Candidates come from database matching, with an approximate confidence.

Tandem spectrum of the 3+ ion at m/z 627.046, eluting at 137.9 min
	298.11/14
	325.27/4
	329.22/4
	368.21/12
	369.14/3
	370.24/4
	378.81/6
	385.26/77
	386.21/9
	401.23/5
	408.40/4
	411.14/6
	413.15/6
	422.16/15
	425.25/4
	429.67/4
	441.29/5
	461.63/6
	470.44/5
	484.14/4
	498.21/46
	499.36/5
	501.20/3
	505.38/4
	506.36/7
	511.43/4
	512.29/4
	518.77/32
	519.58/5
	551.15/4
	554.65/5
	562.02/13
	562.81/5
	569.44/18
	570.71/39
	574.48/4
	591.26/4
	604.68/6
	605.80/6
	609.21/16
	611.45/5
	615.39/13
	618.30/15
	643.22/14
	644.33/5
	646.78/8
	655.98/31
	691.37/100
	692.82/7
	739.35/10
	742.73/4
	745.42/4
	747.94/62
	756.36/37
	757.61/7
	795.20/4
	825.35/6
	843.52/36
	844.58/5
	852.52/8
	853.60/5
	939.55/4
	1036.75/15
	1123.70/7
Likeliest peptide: (tmt)-AALSALSPAELGALPIR - very strong, 99%
PTMs: a TMT 6/10/11-plex tag on the N-terminus; Molecular formula: C82[13C]4H148N21[15N]O24; Intensity explained: 73%; Bond coverage: 9 of 16; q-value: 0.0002; From protein: Myb-like domain-containing protein (PAPYR_1903, A0ABQ8UVJ3); Organism: Paratrimastix pyriformis; Neutral mass: 1878.116 Da
Fragment ions:
	298.11/14 = unknown
	325.27/4 = unknown
	329.22/4 = unknown
	368.21/12 = y3-NH3
	369.14/3 = y3-NH3 13C
	370.24/4 = unknown
	378.81/6 = unknown
	385.26/77 = y3
	386.21/9 = y3 13C
	401.23/5 = unknown
	408.40/4 = unknown
	411.14/6 = unknown
	413.15/6 = unknown
	422.16/15 = unknown
	425.25/4 = unknown
	429.67/4 = unknown
	441.29/5 = unknown
	461.63/6 = unknown
	470.44/5 = y9²⁺
	484.14/4 = unknown
	498.21/46 = y4
	499.36/5 = y4 13C
	501.20/3 = unknown
	505.38/4 = unknown
	506.36/7 = b9²⁺
	511.43/4 = unknown
	512.29/4 = unknown
	518.77/32 = y10²⁺
	519.58/5 = unknown
	551.15/4 = unknown
	554.65/5 = unknown
	562.02/13 = b10-H2O²⁺
	562.81/5 = unknown
	569.44/18 = y5
	570.71/39 = b10²⁺
	574.48/4 = unknown
	591.26/4 = unknown
	604.68/6 = unknown
	605.80/6 = unknown
	609.21/16 = unknown
	611.45/5 = unknown
	615.39/13 = a5
	618.30/15 = unknown
	643.22/14 = b5
	644.33/5 = b5 13C
	646.78/8 = unknown
	655.98/31 = b12²⁺
	691.37/100 = b13²⁺
	692.82/7 = unknown
	739.35/10 = y7
	742.73/4 = unknown
	745.42/4 = unknown
	747.94/62 = b14²⁺
	756.36/37 = b6
	757.61/7 = unknown
	795.20/4 = unknown
	825.35/6 = unknown
	843.52/36 = b7
	844.58/5 = b7 13C
	852.52/8 = unknown
	853.60/5 = unknown
	939.55/4 = y9
	1036.75/15 = y10
	1123.70/7 = y11

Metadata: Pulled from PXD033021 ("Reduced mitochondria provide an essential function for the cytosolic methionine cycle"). Origin (species): Paratrimastix pyriformis. Sample details: material: cells; tmt channels: differential centrifugation subcellular fractions (LOPIT). Enzyme: trypsin. MS2 spectra: CID, acquired on Orbitrap Fusion. Low-resolution MS/MS; allow 0.5 m/z on fragment masses.